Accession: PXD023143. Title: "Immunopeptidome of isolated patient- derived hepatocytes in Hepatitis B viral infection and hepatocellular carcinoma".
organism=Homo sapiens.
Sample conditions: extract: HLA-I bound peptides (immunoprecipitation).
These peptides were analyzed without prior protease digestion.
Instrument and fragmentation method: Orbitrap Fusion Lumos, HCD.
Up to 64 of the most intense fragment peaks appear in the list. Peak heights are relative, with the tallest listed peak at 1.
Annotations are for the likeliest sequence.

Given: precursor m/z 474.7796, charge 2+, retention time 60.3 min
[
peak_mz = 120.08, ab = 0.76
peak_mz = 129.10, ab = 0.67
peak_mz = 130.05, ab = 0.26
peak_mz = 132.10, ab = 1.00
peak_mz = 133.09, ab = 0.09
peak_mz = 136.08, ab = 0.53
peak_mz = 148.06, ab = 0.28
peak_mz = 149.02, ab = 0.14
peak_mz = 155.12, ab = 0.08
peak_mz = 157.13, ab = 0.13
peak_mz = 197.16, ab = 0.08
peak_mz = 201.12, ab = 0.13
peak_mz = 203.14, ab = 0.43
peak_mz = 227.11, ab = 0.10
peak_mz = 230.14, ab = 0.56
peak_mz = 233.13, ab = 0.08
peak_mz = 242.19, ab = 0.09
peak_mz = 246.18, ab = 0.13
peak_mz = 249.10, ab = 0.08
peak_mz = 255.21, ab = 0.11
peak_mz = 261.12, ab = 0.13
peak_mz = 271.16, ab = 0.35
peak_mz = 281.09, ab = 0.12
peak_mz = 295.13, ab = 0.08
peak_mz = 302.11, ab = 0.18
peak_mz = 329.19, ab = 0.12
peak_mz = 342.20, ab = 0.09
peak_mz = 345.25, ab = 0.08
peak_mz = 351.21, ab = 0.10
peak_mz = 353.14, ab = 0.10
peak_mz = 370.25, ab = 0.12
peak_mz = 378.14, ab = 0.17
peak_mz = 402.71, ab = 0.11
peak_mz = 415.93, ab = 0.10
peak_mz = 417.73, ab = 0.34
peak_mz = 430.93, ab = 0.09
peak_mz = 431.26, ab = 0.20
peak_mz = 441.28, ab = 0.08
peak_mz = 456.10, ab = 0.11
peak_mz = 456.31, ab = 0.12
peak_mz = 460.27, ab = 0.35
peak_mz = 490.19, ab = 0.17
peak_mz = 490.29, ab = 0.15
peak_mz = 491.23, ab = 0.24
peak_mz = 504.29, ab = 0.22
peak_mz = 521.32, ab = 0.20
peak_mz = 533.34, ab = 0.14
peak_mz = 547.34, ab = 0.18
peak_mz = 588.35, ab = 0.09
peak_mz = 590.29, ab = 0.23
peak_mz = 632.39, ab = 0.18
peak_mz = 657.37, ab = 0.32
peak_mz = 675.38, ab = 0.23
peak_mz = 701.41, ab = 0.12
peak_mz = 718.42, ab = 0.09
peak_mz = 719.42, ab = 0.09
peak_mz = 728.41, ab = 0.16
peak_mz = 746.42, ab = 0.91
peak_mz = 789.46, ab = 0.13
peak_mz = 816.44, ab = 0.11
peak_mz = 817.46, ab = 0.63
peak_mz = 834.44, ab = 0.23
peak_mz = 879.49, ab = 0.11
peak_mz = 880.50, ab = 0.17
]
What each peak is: 120.08 is imm. F, 132.10 is y1, 203.14 is y2, 242.19 is b2, 329.19 is b6-H2O^2, 370.25 is b3, 441.28 is b4, 588.35 is b5, 657.37 is b6-H2O, 675.38 is b6, 718.42 is a7, 728.41 is b7-H2O, 746.42 is b7, 789.46 is a8, 817.46 is b8
ID: KLQAFSAAI (99%)
Precursor mass error: +0.7 ppm
Matched intensity: 37%
Cleavages seen: 7 of 8
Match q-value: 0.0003
From protein: Peptidyl-prolyl cis-trans isomerase FKBP4 (FKBP4, Q02790)
Neutral mass: 947.545 Da
Residues whose order the peaks leave open: K1-L2